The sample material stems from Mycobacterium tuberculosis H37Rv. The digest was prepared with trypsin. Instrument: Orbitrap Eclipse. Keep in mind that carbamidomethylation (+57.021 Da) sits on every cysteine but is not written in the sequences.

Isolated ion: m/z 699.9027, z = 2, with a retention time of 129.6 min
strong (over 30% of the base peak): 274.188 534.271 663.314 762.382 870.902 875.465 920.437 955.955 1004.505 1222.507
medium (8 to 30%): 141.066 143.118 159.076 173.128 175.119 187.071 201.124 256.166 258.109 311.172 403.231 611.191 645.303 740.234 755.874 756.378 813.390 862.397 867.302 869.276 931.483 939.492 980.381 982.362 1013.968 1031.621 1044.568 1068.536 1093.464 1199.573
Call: LAAVLDLVENSVR
Confidence: 0.90
Theoretical neutral mass: 1397.7878 Da; Precursor mass error: +2.2 ppm; Intensity explained: 11%; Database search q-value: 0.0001; Source protein: HTH-type transcriptional repressor Rv1474c (Rv1474c, O53165); Organism: Mycobacterium tuberculosis; Neutral mass: 1397.791 Da; Residues the ladder does not order: L1-A3, D6-S11
Fragment matches: 175.119 -> y1 +R, 274.188 -> y2 +V, 931.483 -> y8, 1044.568 -> y9 +L, 256.166 -> b3 +LAA